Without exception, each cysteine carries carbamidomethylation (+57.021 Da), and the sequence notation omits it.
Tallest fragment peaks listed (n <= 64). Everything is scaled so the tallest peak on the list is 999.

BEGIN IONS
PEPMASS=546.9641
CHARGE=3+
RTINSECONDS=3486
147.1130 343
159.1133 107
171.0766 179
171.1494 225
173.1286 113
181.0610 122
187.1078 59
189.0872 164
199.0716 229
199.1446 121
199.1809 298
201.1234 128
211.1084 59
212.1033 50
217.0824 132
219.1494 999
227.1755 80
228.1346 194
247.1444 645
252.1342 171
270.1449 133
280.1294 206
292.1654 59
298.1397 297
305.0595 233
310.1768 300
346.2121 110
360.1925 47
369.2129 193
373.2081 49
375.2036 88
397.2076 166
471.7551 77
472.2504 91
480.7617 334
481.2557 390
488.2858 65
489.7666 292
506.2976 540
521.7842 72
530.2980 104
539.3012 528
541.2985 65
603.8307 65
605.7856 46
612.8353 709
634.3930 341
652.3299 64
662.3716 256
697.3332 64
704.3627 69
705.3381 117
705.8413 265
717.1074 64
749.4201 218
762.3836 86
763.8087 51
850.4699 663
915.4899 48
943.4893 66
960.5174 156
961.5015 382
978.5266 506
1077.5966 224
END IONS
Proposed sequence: ESVVFVQTDKPVYK - secure, 99%
Mods: none
Calculated mass: 1637.8665 Da
Precursor mass error: +2.4 ppm
Bonds covered: 11 of 13
Order taken from the database: E1-S2, P11-V12
Fragment annotation: 147.11 -> y1, 310.18 -> y2, 506.30 -> y4, 634.39 -> y5, 749.42 -> y6, 850.47 -> y7, 978.53 -> y8, 489.77 -> y8(2+), 1077.60 -> y9, 539.30 -> y9(2+), 612.84 -> y10(2+), 662.37 -> y11(2+), 217.08 -> b2, 292.17 -> y2-H2O, 488.29 -> y4-H2O, 960.52 -> y8-H2O, 961.50 -> y8-NH3, 480.76 -> y8-H2O(2+), 481.26 -> y8-NH3(2+), 530.30 -> y9-H2O(2+), 603.83 -> y10-H2O(2+), 199.07 -> b2-H2O, 298.14 -> b3-H2O, 397.21 -> b4-H2O, 189.09 -> a2, 159.11 -> SV-CO internal, 171.15 -> VV-CO internal, 187.11 -> SV internal, 199.14 -> VV internal, 219.15 -> VF-CO internal, 228.13 -> VQ internal, 247.14 -> VF internal, 346.21 -> VVF internal, 360.19 -> PVY internal, 375.20 -> FVQ internal

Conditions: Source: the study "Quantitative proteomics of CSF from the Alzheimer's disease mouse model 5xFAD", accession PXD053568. The sample derives from Mus musculus. The study tests how amyloid pathology in the 5xFAD Alzheimer's disease mouse model changes the cerebrospinal fluid proteome, using an improved CSF collection method. CSF from 7-month-old 5xFAD mice and wild-type littermates (n = 5 each) was analysed by label-free LC-MS/MS with both data-dependent and data-independent acquisition. 5 µL CSF digested with LysC/trypsin in ammonium bicarbonate with deoxycholate, reduced and alkylated, STAGE-tip C18 desalting; EASY-nLC 1000, 120 min gradient, Q Exactive HF, DDA and DIA; label-free quantification. The sample: material: cerebrospinal fluid. Proteolysis: trypsin. Instrument and fragmentation method: Q Exactive HF, HCD.